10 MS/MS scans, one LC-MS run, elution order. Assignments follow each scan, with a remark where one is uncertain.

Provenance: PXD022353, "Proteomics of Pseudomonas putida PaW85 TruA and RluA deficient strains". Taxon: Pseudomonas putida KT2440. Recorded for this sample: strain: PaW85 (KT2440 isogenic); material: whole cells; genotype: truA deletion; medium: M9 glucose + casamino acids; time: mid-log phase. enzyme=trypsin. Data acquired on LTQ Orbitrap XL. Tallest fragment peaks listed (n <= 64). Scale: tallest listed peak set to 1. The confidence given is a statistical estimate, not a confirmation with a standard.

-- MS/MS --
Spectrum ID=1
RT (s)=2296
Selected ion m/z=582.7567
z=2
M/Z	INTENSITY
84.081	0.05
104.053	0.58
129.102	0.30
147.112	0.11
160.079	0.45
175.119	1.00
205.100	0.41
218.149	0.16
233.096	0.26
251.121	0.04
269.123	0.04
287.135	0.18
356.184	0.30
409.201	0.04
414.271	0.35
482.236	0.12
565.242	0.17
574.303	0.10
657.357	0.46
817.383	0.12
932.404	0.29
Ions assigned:
84.081 → K-NH3 immonium
104.053 → M immonium
129.102 → y1-H2O
147.112 → y1
205.100 → a2
218.149 → y2
233.096 → b2
409.201 → y8^2
414.271 → y4
657.357 → y7
817.383 → y8
932.404 → y9
Ranked matches:
#1 MTDC(cam)N(deam)GAPVAK, probability 0.95
Calculated mass: 1163.4951 Da; Bond coverage: 6 of 10; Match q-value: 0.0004

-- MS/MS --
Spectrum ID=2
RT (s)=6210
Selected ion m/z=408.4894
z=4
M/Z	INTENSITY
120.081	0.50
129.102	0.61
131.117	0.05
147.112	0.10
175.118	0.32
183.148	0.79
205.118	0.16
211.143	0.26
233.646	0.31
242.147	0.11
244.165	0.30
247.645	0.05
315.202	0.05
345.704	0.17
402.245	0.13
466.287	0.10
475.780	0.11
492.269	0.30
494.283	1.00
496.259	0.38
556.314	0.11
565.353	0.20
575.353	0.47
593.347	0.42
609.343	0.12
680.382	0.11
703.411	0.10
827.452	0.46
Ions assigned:
120.081 → F immonium
175.118 → y1
183.148 → int(PI-CO)
205.118 → y3^2
211.143 → int(PI)
247.645 → b4^2
345.704 → b6^2
402.245 → b7^2
466.287 → a4
475.780 → b8^2
494.283 → b4
496.259 → y4
565.353 → a5
593.347 → b5
609.343 → y5
680.382 → y6
827.452 → y7
Ranked matches:
#1 LRSHVPIFALSPHR selected as M+1, probability 0.99
Calculated mass: 1628.9263 Da; Bond coverage: 9 of 13; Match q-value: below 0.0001

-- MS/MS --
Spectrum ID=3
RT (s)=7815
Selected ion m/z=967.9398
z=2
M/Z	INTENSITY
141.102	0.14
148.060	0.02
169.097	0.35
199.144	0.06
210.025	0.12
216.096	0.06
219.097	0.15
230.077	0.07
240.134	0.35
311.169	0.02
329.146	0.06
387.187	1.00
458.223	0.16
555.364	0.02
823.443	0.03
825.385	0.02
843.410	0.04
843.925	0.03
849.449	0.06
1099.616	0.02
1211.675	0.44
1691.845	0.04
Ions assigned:
141.102 → int(AP-CO)
148.060 → y1
169.097 → int(AP)
216.096 → int(GGT)
219.097 → y2
230.077 → b2
240.134 → int(AAP)
311.169 → int(AAAP)
329.146 → b3
387.187 → y4
458.223 → y5
Ranked matches:
#1 NN(deam)VAGGTEVYAEEAAAPAAE, probability 0.55
#2 N(deam)NVAGGTEVYAEEAAAPAAE, probability 0.30
The fragments leave the site open.

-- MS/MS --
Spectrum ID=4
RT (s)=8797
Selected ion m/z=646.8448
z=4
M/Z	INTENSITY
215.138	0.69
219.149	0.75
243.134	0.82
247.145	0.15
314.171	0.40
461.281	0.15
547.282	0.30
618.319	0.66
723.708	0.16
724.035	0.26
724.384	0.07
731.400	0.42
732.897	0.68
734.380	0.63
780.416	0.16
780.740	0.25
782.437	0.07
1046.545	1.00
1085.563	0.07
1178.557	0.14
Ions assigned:
215.138 → a2
243.134 → b2
314.171 → b3
461.281 → y4
723.708 → y20^3
734.380 → y7
780.416 → y22^3
1178.557 → y11
Ranked matches:
#1 LEAVAEIRPPEVVSEDISADGTRK selected as M+3, probability 0.90
Calculated mass: 2580.3395 Da; Bond coverage: 6 of 23; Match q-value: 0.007

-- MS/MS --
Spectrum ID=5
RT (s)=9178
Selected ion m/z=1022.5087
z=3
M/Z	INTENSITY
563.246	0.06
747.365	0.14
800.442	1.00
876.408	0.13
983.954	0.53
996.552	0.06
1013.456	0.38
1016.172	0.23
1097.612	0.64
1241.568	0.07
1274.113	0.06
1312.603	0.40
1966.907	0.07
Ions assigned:
563.246 → y5
747.365 → y7
800.442 → b8
876.408 → y8
983.954 → y19^2
996.552 → b10
1013.456 → y9
1016.172 → precursor-NH3^3
1097.612 → b11
1241.568 → y11
1312.603 → y12
1966.907 → y19
Ranked matches:
#1 RTMIAAGVPVTPGTEGNVADIHEALSEGDR selected as M+2, probability 0.90
Calculated mass: 3062.5091 Da; Bond coverage: 9 of 29; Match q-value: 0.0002

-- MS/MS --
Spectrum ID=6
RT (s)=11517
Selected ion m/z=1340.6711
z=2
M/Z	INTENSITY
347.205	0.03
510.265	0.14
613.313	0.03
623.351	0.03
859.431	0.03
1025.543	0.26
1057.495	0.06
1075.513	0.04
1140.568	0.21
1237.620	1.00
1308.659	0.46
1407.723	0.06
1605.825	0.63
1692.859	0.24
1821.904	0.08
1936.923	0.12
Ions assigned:
347.205 → y3
510.265 → y4
613.313 → b6-H2O
623.351 → y5
859.431 → b8
1025.543 → y9
1057.495 → b10-H2O
1075.513 → b10
1140.568 → y10
1237.620 → y11
1308.659 → y12
1407.723 → y13
1605.825 → y15
1692.859 → y16
1821.904 → y17
1936.923 → y18
Ranked matches:
#1 ILSETSLDESPTVAPN(deam)GTMLIYATR, probability 0.99
Calculated mass: 2679.3313 Da; Bond coverage: 12 of 24; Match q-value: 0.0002

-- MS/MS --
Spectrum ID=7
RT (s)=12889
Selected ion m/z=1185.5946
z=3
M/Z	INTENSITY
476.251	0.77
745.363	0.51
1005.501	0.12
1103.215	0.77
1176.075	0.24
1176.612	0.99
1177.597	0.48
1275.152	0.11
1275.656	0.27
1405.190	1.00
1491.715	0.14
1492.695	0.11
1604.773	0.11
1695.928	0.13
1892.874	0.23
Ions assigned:
476.251 → int(YQAI)
745.363 → b6
1005.501 → b8
1103.215 → y29^3
1275.152 → b22^2
1275.656 → b22^2 isotope
1405.190 → y25^2
1604.773 → b28^2
Ranked matches:
#1 VFPTYHPYPNVALSC(cam)VLDYQAIKDSLSEQAK selected as M+1, probability 0.60

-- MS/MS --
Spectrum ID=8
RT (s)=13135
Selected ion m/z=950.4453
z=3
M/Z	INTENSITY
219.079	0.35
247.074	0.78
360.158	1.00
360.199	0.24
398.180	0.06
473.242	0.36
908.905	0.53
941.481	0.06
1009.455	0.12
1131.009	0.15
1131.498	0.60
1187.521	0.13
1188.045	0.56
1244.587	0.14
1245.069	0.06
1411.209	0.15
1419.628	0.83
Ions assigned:
219.079 → a2
247.074 → b2
360.158 → b3
360.199 → y3
398.180 → int(PYH)
473.242 → b4
908.905 → y16^2
1131.009 → y20^2
1419.628 → y13
Ranked matches:
#1 DMLLLDESLPYHPNAMSLEAMDGQR selected as M+3, probability 0.90
Calculated mass: 2845.3085 Da; Bond coverage: 7 of 24; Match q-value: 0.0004

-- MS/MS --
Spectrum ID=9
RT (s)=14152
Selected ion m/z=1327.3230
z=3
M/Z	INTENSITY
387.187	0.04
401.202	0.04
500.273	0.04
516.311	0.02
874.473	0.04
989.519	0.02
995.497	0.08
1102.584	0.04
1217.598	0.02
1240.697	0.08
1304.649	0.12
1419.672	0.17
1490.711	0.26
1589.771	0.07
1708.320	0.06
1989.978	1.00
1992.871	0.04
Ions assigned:
387.187 → int(EVTG)
401.202 → int(AEVT)
995.497 → y21^2
1490.711 → b12
1989.978 → y21
Ranked matches:
#1 QAQQMQEKMQKMQEELANAEVTGQSGGGLVSVVMTGR selected as M+1, probability 0.40
#2 VFLVGTC(cam)GQDPEVRYLPNGNAVTNLSLATSEQWTDK, probability 0.05
The evidence is split between these peptides.

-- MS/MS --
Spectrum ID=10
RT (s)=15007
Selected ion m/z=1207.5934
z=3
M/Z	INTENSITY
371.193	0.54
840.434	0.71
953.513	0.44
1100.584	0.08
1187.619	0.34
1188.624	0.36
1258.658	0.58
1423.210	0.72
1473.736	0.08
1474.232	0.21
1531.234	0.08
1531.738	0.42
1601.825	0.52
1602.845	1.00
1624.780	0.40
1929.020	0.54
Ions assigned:
371.193 → b3
840.434 → y7
953.513 → y8
1100.584 → y9
1187.619 → y10
1188.624 → y10 isotope
1258.658 → y11
1474.232 → y25^2
1531.738 → y26^2
1624.780 → y27^2
1929.020 → y17
Ranked matches:
#1 LEQWDTPYN(deam)LYHEPLTPYVASFIGQGYFIR selected as M+2, probability 0.85
Calculated mass: 3617.7507 Da; Bond coverage: 9 of 29